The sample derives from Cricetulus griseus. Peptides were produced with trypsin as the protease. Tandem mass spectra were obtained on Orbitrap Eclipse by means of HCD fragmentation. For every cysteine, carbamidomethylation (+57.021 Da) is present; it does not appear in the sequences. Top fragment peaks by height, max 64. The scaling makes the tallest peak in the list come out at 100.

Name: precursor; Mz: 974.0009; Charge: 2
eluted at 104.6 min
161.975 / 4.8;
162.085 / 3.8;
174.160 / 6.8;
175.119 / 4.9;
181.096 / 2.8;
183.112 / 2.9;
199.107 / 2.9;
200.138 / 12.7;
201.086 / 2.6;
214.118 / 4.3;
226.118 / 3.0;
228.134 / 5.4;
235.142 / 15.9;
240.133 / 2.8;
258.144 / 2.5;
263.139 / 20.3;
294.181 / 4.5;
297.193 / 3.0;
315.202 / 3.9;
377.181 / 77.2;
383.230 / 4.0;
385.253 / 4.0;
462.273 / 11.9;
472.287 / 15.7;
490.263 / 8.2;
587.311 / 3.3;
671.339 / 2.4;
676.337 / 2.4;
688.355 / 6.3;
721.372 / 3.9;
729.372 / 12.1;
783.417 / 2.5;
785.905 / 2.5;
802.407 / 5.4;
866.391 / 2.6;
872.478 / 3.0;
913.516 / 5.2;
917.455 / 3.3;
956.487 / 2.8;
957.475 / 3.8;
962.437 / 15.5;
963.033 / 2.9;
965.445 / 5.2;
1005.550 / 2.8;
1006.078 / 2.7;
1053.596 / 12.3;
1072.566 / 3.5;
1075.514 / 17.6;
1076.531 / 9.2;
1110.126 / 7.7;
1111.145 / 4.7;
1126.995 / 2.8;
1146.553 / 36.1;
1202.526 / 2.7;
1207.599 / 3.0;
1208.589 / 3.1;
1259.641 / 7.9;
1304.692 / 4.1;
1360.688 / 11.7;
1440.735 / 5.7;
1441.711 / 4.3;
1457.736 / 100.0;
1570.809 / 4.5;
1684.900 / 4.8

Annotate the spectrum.
m/z 175.119: y(1)
m/z 181.096: int. PT-H2O
m/z 199.107: int. PT
m/z 200.138: int. NL-CO
m/z 214.118: int. VN
m/z 228.134: int. NL
m/z 235.142: a(2)
m/z 263.139: b(2)
m/z 377.181: b(3)
m/z 383.230: int. PTIA
m/z 385.253: y(3)
m/z 462.273: a(4)
m/z 472.287: y(4)
m/z 490.263: b(4)
m/z 587.311: b(5)
m/z 671.339: b(6)-NH3
m/z 688.355: b(6)
m/z 729.372: y(13)^2
m/z 785.905: y(14)^2
m/z 802.407: y(7)
m/z 872.478: b(8)
m/z 962.437: y(8)
m/z 1075.514: y(9)
m/z 1146.553: y(10)
m/z 1259.641: b(11)
m/z 1360.688: b(12)
m/z 1440.735: y(13)-NH3
m/z 1457.736: y(13)
m/z 1570.809: y(14)

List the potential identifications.
1) YVNLPTIALCNTDSPLR	high, 99%

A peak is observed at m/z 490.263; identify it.
Peak at m/z 490.263, assigned b(4): the first 4 residues (YVNL), charge 1+.